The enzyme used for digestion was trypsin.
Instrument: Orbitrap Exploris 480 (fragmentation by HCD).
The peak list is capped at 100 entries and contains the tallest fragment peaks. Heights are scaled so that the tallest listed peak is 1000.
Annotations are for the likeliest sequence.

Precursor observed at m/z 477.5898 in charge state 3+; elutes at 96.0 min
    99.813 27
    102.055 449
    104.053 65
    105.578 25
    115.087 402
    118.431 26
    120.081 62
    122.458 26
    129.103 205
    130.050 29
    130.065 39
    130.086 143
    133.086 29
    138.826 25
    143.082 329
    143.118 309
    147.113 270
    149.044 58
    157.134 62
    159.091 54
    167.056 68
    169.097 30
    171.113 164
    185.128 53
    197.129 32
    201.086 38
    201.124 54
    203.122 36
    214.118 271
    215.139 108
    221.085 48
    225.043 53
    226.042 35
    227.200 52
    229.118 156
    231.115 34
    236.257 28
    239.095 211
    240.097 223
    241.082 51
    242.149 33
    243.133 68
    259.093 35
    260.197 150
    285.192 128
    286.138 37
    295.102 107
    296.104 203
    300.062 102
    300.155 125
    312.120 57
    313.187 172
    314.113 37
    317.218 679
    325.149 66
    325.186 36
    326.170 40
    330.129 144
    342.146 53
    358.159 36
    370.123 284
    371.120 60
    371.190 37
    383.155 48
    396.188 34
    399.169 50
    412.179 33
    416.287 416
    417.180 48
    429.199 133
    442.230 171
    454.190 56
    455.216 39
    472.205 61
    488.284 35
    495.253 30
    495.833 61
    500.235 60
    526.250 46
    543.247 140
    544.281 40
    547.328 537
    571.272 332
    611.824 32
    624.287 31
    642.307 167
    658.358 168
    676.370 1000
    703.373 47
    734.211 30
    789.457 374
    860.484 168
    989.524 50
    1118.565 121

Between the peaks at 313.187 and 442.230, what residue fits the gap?
The gap is 129.043, which matches glutamate (E), residue mass 129.043.

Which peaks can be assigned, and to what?
147.113 [y1], 260.197 [y2], 317.218 [y3], 416.287 [y4], 547.328 [y5], 676.370 [y6], 789.457 [y7], 860.484 [y8], 989.524 [y9], 1118.565 [y10], 143.082 [b2], 214.118 [b3], 313.187 [b4], 442.230 [b5], 571.272 [b6], 642.307 [b7], 129.103 [y1-H2O], 130.086 [y1-NH3], 658.358 [y6-H2O], 115.087 [a2], 285.192 [a4], 143.118 [int. AV-CO], 157.134 [int. AL-CO], 171.113 [int. AV], 185.128 [int. AL], 201.086 [int. EA], 201.124 [int. VE-CO], 203.122 [int. MV-CO], 215.139 [int. LE-CO], 229.118 [int. VE], 231.115 [int. MV], 241.082 [int. EE-H2O], 242.149 [int. AAV], 243.133 [int. LE], 259.093 [int. EE], 300.155 [int. AVE], 312.120 [int. EEA-H2O], 330.129 [int. EEA], 358.159 [int. VEE], 371.190 [int. AAVE], 417.180 [int. EMVG], 429.199 [int. AVEE], 102.055 [imm(E)], 104.053 [imm(M)]

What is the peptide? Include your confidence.
AAAVEEALEMVGLK
Probability: 99%

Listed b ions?
b2, b3, b4, b5, b6 and b7.

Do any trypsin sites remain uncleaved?
Missed sites: 0.